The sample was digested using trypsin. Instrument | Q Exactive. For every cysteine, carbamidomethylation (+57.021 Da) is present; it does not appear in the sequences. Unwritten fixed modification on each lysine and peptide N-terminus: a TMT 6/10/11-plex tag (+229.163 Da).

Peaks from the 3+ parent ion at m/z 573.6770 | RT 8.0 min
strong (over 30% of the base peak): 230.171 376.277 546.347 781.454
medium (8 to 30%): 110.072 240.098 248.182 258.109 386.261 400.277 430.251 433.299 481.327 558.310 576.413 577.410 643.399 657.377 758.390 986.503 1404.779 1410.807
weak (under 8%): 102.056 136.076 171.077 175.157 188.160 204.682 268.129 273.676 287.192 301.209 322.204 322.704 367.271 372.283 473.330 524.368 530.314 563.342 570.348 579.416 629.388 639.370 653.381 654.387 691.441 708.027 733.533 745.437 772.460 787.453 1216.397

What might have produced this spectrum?
- AEQAEIDKK (very strong, 99%)

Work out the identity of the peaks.
mz,ion
376.277,y1 +K
733.533,y2 +K
367.271,y2++
481.327,y4++ +ID
301.209,b1 +A
430.251,b2 +E
558.310,b3 +Q
758.390,b5 +AE
986.503,b7 +ID
530.314,a3
102.056,Imm-E
230.171,intact tag

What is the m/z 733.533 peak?
m/z 733.533 represents y2, namely the last 2 residues (KK), charge 1+.

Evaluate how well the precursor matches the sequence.
The error is -5.3 ppm, given a calculated m/z of 573.6800.

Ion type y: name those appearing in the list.
y1, y2 and y4.

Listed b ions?
b1, b2, b3, b5 and b7.